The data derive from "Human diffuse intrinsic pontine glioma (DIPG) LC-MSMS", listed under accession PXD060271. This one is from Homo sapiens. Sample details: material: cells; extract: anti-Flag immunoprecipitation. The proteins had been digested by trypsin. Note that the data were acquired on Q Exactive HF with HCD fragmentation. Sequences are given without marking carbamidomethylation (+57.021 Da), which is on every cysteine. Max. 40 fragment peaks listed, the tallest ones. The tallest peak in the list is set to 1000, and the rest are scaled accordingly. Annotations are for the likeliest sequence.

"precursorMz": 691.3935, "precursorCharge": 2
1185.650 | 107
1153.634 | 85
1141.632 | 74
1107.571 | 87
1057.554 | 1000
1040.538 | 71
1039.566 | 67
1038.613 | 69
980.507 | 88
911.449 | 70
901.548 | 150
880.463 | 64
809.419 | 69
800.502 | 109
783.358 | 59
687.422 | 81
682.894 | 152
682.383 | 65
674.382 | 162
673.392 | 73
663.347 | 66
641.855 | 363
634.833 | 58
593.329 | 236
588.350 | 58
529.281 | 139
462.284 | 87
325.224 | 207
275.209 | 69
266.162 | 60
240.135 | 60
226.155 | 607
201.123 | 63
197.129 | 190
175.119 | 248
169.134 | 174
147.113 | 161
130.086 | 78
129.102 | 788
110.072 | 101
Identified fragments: 147.11 (y1); 275.21 (y2); 1057.55 (y9); 529.28 (y9 2+); 1185.65 (y10); 593.33 (y10 2+); 641.86 (y11 2+); 197.13 (b2); 325.22 (b3); 1107.57 (b10); 129.10 (y1-H2O); 130.09 (y1-NH3); 1040.54 (y9-NH3); 169.13 (a2); 682.38 (precursor-H2O 2+); 226.16 (internal PK)
Assignment: VPKPEEEVAQKK
Confidence in the match: 0.99
Modifications: none
Formula: C61H104N16O20
Precursor mass error: +8.1 ppm
Matched intensity: 67%
Cleavages seen: 5 of 11
Taxon: Homo sapiens
Order not fixed by the main ion series: P4-Q10